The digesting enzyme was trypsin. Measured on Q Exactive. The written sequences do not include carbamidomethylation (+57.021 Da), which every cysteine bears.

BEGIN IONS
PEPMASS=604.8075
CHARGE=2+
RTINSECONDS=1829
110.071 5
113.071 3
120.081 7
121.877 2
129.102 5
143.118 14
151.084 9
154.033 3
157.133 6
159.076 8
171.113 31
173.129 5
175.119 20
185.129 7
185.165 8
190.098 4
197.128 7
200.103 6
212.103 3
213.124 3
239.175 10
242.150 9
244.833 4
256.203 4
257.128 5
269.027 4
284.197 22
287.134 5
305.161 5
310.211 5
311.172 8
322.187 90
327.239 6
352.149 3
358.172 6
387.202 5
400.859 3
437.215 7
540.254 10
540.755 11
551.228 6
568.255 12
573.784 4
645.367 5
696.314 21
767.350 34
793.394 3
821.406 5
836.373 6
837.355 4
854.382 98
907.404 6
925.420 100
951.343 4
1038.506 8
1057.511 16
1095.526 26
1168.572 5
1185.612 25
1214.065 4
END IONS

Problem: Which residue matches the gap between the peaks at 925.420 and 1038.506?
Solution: Gap: 113.086 | Match: leucine or isoleucine (L/I) | Residue mass: 113.084

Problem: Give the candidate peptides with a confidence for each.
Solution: LGIASAQMDFR 99%

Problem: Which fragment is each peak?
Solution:
ion	m/z
y8	925.420
y7	854.382
y2	322.187
y6	767.350
b2	171.113
y10	1095.526
b3	284.197
y5	696.314
y1	175.119
a2	143.118
y4	568.255
internal GIA	242.150
internal AS	159.076
y9	1038.506
internal IA	185.129
y3	437.215
imm F	120.081
y7-H2O	836.373
internal ASAQ	358.172
internal IA-CO	157.133
y8-H2O	907.404
internal AQ	200.103
y4-NH3	551.228
internal SAQ	287.134
y2-NH3	305.161
y7-NH3	837.355
a3	256.203

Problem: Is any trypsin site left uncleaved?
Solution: No missed sites.

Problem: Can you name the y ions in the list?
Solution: y1, y2, y3, y4, y5, y6, y7, y8, y9 and y10.

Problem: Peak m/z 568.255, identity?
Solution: m/z 568.255 is assigned as y4, that is, the last 4 residues (MDFR), charge 1+.